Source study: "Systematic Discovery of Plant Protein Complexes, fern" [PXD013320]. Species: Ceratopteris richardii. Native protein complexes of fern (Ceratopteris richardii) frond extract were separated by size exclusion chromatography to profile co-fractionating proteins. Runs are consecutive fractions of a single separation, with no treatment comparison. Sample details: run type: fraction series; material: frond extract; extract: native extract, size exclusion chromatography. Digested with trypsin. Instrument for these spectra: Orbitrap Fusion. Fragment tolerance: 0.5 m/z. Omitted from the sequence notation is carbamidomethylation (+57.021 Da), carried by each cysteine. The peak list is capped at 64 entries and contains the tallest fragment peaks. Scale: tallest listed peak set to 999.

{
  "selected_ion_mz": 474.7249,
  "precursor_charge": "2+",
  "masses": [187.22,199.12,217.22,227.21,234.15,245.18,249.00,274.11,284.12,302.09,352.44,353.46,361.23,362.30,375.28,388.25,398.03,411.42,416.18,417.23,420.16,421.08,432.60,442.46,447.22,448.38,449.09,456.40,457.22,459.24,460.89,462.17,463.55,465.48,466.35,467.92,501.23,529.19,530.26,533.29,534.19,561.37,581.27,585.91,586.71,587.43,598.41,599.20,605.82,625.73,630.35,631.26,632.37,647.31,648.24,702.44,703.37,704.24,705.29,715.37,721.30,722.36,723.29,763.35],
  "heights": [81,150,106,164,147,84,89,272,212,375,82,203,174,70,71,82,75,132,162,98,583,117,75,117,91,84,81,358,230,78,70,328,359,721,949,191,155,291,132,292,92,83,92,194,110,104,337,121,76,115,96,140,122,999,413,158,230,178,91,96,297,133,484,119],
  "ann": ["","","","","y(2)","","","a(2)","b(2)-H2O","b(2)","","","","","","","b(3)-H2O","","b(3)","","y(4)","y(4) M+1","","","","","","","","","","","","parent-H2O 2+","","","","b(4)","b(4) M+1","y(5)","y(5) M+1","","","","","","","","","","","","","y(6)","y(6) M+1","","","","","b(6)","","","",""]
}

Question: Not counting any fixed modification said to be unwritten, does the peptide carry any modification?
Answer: No, none to report.

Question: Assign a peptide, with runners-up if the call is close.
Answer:
#1 DWNIGESK	99%

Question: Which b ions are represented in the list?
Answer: b2, b3, b4 and b6.

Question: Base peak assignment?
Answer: mz=647.31; ion=y(6); description=the last 6 residues (NIGESK), charge 1+

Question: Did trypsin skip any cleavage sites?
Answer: None present.